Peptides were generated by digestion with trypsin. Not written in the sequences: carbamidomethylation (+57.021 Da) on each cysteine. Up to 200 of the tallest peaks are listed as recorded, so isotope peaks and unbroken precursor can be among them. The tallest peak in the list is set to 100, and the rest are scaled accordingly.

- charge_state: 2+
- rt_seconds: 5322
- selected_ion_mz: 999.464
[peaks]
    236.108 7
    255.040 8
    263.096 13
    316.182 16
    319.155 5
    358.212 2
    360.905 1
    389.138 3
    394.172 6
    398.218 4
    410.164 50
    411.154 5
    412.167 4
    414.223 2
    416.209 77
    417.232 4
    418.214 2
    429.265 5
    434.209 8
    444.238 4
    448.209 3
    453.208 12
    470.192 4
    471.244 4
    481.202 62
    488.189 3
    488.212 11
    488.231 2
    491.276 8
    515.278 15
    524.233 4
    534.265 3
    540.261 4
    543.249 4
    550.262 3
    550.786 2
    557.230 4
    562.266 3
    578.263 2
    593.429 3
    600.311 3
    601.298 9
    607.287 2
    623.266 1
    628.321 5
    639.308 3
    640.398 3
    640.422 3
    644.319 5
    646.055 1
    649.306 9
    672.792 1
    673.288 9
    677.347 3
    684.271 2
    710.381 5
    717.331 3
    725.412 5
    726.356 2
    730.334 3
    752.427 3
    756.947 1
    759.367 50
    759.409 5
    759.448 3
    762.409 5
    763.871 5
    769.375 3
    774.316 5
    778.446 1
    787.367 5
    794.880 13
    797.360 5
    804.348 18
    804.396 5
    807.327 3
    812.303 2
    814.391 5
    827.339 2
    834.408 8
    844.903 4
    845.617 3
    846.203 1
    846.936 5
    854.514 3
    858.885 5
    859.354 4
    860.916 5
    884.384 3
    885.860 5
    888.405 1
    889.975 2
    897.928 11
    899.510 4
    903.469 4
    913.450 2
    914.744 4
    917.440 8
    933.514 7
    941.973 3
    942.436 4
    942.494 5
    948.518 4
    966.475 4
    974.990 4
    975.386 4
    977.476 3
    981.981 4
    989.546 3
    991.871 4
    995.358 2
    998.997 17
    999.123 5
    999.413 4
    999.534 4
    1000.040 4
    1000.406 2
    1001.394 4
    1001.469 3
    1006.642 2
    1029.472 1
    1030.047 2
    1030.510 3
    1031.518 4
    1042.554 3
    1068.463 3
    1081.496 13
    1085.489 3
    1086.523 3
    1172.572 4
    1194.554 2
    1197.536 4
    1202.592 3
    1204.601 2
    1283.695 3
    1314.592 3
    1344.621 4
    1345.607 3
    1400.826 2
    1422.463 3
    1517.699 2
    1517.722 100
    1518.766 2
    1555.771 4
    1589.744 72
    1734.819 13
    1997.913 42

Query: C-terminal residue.
Lysine [K].

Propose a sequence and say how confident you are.
* DFFAPAFGDIICEVPDGK - almost certain, 99%

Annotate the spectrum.
1517.722 is y14; 416.209 is y4; 481.202 is b4; 759.367 is y14 2+; 410.164 is b3; 1997.913 is p; 804.348 is y7; 515.278 is y5; 263.096 is b2; 1081.496 is b10; 794.880 is y15 2+; 453.208 is a4; 488.212 is internal PAFGD; 649.306 is b6; 917.440 is y8; 644.319 is y6; 319.155 is y3; 1031.518 is y9 13C; 941.973 is y17 2+; 550.262 is a5; 1202.592 is y11; 1030.510 is y9; 1194.554 is b11; 578.263 is b5

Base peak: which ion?
The ion observed at m/z 1517.722 is y14. It represents the last 14 residues (PAFGDIICEVPDGK), charge 1+.

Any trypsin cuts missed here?
No.

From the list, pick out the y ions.
y3, y4, y5, y6, y7, y8, y9, y11, y14, y15 and y17.